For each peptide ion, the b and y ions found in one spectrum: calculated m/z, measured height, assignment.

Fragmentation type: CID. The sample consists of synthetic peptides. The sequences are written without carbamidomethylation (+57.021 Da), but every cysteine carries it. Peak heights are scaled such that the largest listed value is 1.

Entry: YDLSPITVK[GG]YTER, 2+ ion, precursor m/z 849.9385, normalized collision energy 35
(279.098,0.05) b2+
(304.162,0.02) y2+
(392.182,0.04) b3+
(405.209,0.07) y3+
(479.214,0.13) b4+
(505.767,0.03) y7++
(562.309,0.01) y8++
(568.273,0.24) y4+
(576.266,0.03) b5+
(610.835,0.69) y9++
(654.351,0.29) y10++
(689.350,0.10) b6+
(698.361,0.03) b11++
(710.893,0.22) y11++
(762.883,0.01) b12++
(768.407,0.06) y12++
(790.398,0.05) b7+
(810.410,0.47) y5+
(889.467,0.08) b8+
(909.479,0.22) y6+
(1010.527,0.43) y7+
(1123.611,0.06) y8+
(1131.604,0.11) b9+
(1220.663,1.00) y9+
(1294.668,0.04) b10+
(1307.695,0.16) y10+
(1395.715,0.02) b11+
(1420.779,0.01) y11+
(1524.758,0.03) b12+

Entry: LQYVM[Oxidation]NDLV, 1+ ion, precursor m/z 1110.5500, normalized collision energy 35
(504.282,0.03) b4+
(607.276,0.12) y5+
(651.317,0.08) b5+
(706.344,0.12) y6+
(765.360,0.08) b6+
(869.407,0.26) y7+
(880.387,0.42) b7+
(993.471,1.00) b8+
(997.466,0.02) y8+

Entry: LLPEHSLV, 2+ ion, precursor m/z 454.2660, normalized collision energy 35
(227.175,0.34) b2+
(228.134,0.03) y4++
(341.182,0.61) y6++
(395.727,0.10) b7++
(397.724,0.03) y7++
(681.357,1.00) y6+
(790.446,0.08) b7+

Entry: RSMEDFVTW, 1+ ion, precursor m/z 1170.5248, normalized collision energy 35
(375.181,0.02) b3+
(504.223,0.17) b4+
(619.250,1.00) b5+
(766.319,0.09) b6+
(865.387,0.06) b7+
(966.435,0.16) b8+

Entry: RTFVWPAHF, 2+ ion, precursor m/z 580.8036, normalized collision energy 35
(303.145,0.33) y2+
(374.182,0.03) y3+
(394.216,0.04) b6++
(405.224,0.01) b3+
(429.735,0.02) b7++
(452.229,0.03) y7++
(471.235,0.33) y4+
(498.264,1.00) b8++
(502.753,0.01) y8++
(504.293,0.17) b4+
(657.314,0.09) y5+
(690.372,0.55) b5+
(787.425,0.06) b6+
(858.462,0.99) b7+
(995.521,0.02) b8+
(1004.499,0.02) y8+

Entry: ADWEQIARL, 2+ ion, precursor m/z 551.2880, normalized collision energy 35
(187.071,0.02) b2+
(288.203,0.23) y2+
(359.240,0.21) y3+
(373.151,0.04) b3+
(458.256,0.34) y7++
(472.324,0.23) y4+
(485.741,1.00) b8++
(502.193,0.19) b4+
(515.769,0.12) y8++
(600.383,0.23) y5+
(630.252,0.10) b5+
(729.425,0.13) y6+
(743.336,0.17) b6+
(814.373,0.19) b7+
(915.505,0.05) y7+
(970.474,0.12) b8+

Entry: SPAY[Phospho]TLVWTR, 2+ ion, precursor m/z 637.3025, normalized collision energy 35
(185.092,0.02) b2+
(256.129,0.08) b3+
(276.167,0.12) y2+
(462.246,1.00) y3+
(499.159,0.20) b4+
(545.260,0.16) y8++
(561.314,0.46) y4+
(593.786,0.53) y9++
(600.207,0.09) b5+
(674.398,0.17) y5+
(713.291,0.17) b6+
(775.446,0.37) y6+
(812.359,0.29) b7+
(998.438,0.08) b8+
(1018.476,0.24) y7+
(1089.513,0.20) y8+
(1099.486,0.04) b9+

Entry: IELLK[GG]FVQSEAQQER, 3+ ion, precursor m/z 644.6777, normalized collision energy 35
(216.614,0.02) y3++
(243.134,0.36) b2+
(280.643,0.01) y4++
(304.162,0.08) y2+
(316.162,0.02) y5++
(356.218,0.27) b3+
(424.199,0.09) y7++
(432.220,0.16) y3+
(469.302,0.18) b4+
(479.292,0.24) b7++
(488.228,0.20) y8++
(537.762,0.12) y9++
(543.321,0.20) b8++
(560.279,0.26) y4+
(586.837,0.05) b9++
(611.297,0.41) y10++
(631.316,0.40) y5+
(651.359,0.04) b10++
(686.877,0.07) b11++
(711.440,0.25) b5+
(732.365,0.89) y11++
(750.906,0.04) b12++
(760.358,0.14) y6+
(788.908,0.42) y12++
(814.936,0.04) b13++
(845.450,1.00) y13++
(847.390,0.46) y7+
(858.508,0.12) b6+
(879.457,0.03) b14++
(909.971,0.11) y14++
(957.577,0.17) b7+
(975.449,0.15) y8+
(1074.517,0.01) y9+
(1085.635,0.06) b8+
(1221.586,0.02) y10+

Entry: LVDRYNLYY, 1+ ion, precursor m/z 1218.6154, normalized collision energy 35
(484.288,0.07) b4+
(647.351,0.02) b5+
(761.394,0.08) b6+
(874.478,0.23) b7+
(891.436,1.00) y6+
(1006.463,0.05) y7+
(1037.542,0.34) b8+